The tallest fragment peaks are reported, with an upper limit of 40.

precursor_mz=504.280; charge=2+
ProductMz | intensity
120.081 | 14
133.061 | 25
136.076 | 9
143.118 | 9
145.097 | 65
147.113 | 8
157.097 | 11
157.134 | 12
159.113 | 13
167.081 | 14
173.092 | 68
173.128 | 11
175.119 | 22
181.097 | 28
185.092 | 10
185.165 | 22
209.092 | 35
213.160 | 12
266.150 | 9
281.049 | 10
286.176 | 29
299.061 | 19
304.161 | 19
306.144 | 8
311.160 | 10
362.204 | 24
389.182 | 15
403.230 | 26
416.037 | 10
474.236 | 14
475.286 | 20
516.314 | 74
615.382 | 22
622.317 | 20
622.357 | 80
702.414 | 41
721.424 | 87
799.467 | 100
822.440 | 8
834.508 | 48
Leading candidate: (-17.03)-QPPSVLVER
Estimated confidence: firm, 99%
Alternatives: -
Chemical formula: C45H74N12O14
Bond coverage: 7 of 8
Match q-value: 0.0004
Observed mass: 1006.545 Da
Residues the ladder does not order: Q1-P2
Annotated peaks: y1+ 175.119; a2+ 181.097; b2+ 209.092; y2+ 304.161; b3+ 306.144; y3+ 403.230; b5-H2O+ 474.236; y4+ 516.314; y5+ 615.382; y6+ 702.414; y7+ 799.467

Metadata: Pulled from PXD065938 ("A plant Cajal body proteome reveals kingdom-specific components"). Sample organism: Nicotiana benthamiana. Conditions of this sample: material: leaf nuclear fractions and isolated Cajal bodies; extract: fluorescence-activated sorted nuclei and particles, crosslink reversed; method: label-free, Orbitrap Exploris 480, top20 HCD; pooled peak list. Digestion of the proteins employed trypsin. Multiply charged fragments may be listed at their singly charged m/z, since the data were charge-deconvoluted.